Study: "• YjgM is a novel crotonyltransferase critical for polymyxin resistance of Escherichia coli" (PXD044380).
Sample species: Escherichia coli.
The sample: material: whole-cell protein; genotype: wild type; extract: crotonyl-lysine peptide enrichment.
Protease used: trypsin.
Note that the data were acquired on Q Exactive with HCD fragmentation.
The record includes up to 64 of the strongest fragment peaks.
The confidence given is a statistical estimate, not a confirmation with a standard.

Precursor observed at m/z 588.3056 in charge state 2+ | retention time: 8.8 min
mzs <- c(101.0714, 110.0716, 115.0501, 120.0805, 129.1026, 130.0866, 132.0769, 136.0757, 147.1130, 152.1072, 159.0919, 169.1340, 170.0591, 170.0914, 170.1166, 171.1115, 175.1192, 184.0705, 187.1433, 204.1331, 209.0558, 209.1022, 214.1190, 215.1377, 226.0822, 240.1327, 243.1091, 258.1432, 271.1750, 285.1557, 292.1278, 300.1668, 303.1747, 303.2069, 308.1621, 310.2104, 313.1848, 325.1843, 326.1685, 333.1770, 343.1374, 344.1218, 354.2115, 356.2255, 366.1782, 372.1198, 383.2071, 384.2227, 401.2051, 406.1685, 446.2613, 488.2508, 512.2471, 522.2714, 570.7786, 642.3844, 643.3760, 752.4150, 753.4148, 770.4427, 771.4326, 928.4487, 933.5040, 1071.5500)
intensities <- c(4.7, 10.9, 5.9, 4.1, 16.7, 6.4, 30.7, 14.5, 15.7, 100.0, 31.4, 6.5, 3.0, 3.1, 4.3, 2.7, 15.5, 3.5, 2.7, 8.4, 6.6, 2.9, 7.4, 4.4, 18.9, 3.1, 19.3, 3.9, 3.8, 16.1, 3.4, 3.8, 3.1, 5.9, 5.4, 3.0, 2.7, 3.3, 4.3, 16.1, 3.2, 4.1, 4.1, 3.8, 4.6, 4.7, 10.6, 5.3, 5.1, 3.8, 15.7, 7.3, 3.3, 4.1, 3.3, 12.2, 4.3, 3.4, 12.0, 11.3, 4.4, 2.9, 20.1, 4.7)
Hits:
#1 NQYQK[Crotonyl]LGEK - 99%
Modifications: crotonylation on K5 | Precursor error: -1.4 ppm | Cleavages seen: 6 of 8 | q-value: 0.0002 | Protein: Ribosomal RNA large subunit methyltransferase K/L (rlmL, Q8XDB2) | Stretches of unproven order: N1-Q2, G7-E8
Fragment ions:
| m/z | ion |
|---|---|
| 101.0714 | imm Q |
| 129.1026 | y1-H2O |
| 130.0866 | y1-NH3 |
| 136.0757 | imm Y |
| 147.1130 | y1 |
| 226.0822 | b2-NH3 |
| 243.1091 | b2 |
| 258.1432 | y2-H2O |
| 313.1848 | y5-NH3^2 |
| 333.1770 | y3 |
| 406.1685 | b3 |
| 446.2613 | y4 |
| 488.2508 | internal YQK[Crotonyl] |
| 642.3844 | y5 |
| 753.4148 | y6-NH3 |
| 770.4427 | y6 |
| 933.5040 | y7 |